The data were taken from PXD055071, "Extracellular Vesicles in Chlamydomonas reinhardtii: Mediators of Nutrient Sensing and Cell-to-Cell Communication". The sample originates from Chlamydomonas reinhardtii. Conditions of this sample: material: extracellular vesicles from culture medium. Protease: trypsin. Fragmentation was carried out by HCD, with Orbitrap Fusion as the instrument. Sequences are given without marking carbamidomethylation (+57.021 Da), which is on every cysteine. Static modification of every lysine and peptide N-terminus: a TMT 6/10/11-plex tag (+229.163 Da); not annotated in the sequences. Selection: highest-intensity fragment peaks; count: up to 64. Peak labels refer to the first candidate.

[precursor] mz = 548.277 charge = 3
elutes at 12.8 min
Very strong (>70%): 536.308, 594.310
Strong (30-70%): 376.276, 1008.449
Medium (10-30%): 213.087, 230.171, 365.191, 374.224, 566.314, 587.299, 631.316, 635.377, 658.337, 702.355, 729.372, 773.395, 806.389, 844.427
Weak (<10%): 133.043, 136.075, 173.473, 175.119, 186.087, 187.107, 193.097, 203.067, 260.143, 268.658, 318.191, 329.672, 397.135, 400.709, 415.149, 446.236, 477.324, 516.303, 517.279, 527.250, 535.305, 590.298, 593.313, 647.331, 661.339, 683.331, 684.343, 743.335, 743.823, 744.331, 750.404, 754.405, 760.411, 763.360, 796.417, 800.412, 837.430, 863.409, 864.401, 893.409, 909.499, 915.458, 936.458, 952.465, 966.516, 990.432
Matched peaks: nothing assigned
Proposed sequence: none found